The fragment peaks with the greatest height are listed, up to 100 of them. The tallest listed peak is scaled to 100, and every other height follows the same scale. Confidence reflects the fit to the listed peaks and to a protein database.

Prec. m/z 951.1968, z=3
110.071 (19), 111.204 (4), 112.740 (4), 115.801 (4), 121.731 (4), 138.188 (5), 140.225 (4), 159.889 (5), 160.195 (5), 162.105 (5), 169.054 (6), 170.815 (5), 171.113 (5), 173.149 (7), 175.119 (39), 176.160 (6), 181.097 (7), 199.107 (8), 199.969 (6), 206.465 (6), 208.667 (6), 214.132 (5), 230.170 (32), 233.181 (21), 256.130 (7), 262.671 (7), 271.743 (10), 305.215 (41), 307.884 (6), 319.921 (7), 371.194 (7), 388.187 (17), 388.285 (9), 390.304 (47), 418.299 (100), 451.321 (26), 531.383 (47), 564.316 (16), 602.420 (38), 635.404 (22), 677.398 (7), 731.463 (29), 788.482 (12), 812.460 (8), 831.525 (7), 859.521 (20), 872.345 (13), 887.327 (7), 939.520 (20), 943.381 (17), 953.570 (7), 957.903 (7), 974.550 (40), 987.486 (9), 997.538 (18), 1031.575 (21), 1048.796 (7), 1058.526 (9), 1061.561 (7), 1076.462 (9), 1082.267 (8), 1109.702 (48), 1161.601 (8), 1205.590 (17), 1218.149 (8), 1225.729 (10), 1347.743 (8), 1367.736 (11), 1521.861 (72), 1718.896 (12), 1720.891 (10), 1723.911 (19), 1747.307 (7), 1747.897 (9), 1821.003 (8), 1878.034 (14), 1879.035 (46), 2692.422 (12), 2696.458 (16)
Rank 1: [TMTpro]-IIAEGAN[Deamidated]GPTTPEADK[TMTpro]IFLER
Estimated probability: 99%
Mods: a TMTpro tag on the N-terminus, deamidation on N7 and a TMTpro tag on K16
Calculated monoisotopic mass: 2850.5624 Da
Bond coverage: 13 of 20
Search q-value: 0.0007
Source protein: Glutamate dehydrogenase 1, mitochondrial (Glud1, P26443)
Protein positions: 400-420
Protein's organism: Mus musculus
Precursor neutral mass: 2850.569 Da
Order taken from the database: P9-T11, P12-D15, F18-E20
Matched peaks:
y1 175.119
y4 564.316
y5 677.398
y6 1109.702
y10 1521.861
y13 1821.003
y14 1878.034
y14++ 939.520
b1 418.299
b2 531.383
b3 602.420
b4 731.463
b5 788.482
b6 859.521
b7 974.550
b8 1031.575
a1 390.304
a6 831.525
int(PT-CO) 171.113
int(PT-H2O) 181.097
int(PT) 199.107
int(GPT) 256.130
int(IAEG) 371.194
intact tag 305.215

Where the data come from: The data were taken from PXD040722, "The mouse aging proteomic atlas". The sample under study is from Mus musculus. Experimental condition: strain: C57BL/6J; genotype: wild type; mixed in run: ages 6, 15, 24 and 30 months. Digestion enzyme: trypsin. Analysis was carried out on Orbitrap Fusion Lumos.